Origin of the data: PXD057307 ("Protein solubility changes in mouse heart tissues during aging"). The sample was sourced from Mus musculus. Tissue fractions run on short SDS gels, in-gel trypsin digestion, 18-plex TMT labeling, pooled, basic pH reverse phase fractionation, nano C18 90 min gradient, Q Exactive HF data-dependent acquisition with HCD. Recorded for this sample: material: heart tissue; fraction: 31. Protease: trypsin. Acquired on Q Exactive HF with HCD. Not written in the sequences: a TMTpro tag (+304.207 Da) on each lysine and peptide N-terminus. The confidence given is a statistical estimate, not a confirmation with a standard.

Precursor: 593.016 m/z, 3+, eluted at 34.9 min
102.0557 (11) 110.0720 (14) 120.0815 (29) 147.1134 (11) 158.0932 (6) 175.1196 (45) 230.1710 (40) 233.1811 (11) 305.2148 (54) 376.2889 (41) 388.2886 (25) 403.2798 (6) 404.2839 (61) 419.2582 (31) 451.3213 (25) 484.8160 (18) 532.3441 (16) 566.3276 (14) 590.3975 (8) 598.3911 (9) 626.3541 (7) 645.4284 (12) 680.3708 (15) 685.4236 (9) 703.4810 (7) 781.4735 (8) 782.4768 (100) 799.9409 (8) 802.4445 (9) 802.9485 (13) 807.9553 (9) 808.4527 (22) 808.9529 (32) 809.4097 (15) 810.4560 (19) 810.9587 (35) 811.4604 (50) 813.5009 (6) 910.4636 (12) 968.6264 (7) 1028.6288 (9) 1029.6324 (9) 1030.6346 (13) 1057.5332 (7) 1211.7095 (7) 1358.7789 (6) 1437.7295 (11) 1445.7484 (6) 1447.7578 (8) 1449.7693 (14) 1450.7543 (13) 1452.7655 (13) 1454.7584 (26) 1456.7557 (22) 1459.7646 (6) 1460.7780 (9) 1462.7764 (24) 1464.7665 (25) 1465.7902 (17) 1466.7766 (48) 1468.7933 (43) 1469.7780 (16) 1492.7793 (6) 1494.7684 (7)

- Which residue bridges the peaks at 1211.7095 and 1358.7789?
  The observed gap, 147.0694, agrees with the residue mass of phenylalanine (F), 147.0684.

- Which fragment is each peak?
  m/z 102.0557: immonium E
m/z 120.0815: immonium F
m/z 158.0932: y1-NH3
m/z 175.1196: y1
m/z 305.2148: cleaved tag
m/z 419.2582: b1
m/z 484.8160: y5 2+
m/z 566.3276: b2
m/z 590.3975: y2-NH3
m/z 680.3708: b3
m/z 703.4810: y3-NH3
m/z 809.4097: b4
m/z 910.4636: b5
m/z 968.6264: y5
m/z 1057.5332: b6
m/z 1211.7095: y7
m/z 1358.7789: y8

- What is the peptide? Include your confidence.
  #1 NFNETFLKR [99%]

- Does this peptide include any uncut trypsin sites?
  1, after K8.